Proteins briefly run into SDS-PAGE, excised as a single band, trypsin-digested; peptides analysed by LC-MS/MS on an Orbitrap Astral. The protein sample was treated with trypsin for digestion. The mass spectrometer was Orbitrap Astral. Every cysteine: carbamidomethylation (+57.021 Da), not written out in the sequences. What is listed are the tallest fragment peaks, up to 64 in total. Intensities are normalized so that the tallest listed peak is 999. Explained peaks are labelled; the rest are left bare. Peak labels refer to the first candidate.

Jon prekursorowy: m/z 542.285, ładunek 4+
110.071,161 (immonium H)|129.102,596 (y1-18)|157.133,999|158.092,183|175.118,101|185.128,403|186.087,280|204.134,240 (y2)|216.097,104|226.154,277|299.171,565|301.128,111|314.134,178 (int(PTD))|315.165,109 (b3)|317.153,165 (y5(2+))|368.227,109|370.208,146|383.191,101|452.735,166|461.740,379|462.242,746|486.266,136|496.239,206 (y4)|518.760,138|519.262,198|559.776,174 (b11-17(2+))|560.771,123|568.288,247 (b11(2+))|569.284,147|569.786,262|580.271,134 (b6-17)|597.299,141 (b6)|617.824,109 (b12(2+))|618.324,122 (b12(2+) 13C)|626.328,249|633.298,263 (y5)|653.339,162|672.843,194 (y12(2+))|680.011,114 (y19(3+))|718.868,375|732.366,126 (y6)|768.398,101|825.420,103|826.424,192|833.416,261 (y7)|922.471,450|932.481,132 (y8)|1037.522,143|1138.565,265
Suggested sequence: KADGPQPKPTDVVTVHYEGK
Certainty: 0.99
Close rivals: none
Mods: none
Theoretical neutral mass: 2165.1117 Da
Bonds covered: 11 of 19
Order not fixed by the main ion series: A2-D3, G4-Q6, P7-K8, P9-D11, Y17-E18, G19-K20